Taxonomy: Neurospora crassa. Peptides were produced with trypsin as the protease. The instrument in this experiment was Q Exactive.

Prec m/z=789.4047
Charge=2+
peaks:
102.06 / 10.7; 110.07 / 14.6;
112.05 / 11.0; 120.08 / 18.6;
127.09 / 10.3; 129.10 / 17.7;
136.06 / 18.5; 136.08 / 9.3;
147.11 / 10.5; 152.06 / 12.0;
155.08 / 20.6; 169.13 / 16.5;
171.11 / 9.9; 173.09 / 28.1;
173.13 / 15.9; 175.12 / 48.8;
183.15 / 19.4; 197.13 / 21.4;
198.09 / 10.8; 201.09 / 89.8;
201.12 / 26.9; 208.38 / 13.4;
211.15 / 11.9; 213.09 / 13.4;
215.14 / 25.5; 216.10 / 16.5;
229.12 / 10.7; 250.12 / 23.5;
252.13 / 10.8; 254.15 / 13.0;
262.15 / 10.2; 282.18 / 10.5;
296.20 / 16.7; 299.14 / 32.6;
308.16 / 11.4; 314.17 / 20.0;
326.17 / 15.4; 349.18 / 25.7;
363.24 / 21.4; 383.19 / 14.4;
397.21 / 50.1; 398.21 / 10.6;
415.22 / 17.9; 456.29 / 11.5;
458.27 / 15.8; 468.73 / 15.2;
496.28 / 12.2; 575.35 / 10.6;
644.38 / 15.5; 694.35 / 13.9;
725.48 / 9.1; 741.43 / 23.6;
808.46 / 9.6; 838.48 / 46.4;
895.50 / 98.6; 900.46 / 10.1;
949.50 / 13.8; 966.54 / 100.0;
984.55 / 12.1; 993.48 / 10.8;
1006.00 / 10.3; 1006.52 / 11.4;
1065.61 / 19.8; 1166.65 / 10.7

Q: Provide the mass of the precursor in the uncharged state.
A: From (m/z − 1.00728) × 2 we get 1576.795 Da.

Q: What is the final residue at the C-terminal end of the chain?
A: Arginine (R).

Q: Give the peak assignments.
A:
* 175.12 = y1 +R
* 262.15 = y2 +S
* 349.18 = y3 +S
* 575.35 = y5 +LI
* 468.73 = y8^2 +PPS[Phospho]
* 993.48 = y9 +G
* 201.09 = b2 +AE
* 314.17 = b3 +L
* 415.22 = b4 +T
* 644.38 = y6-H3PO4
* 741.43 = y7-H3PO4
* 838.48 = y8-H3PO4
* 895.50 = y9-H3PO4
* 966.54 = y10-H3PO4
* 1065.61 = y11-H3PO4
* 1166.65 = y12-H3PO4
* 397.21 = b4-H2O
* 173.09 = a2
* 127.09 = GP-CO internal
* 155.08 = GP internal
* 171.11 = VA internal
* 173.13 = TV-CO internal
* 197.13 = LT-H2O internal
* 201.12 = TV internal
* 215.14 = LT internal
* 252.13 = GPP internal
* 102.06 = imm(E)

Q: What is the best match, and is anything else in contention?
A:
#1 AELTVAGPPS[Phospho]LISSR, 90%

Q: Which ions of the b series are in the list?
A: b2, b3 and b4.

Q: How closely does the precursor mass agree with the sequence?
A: By calculation the m/z is 789.4004, which means an error of +5.5 ppm.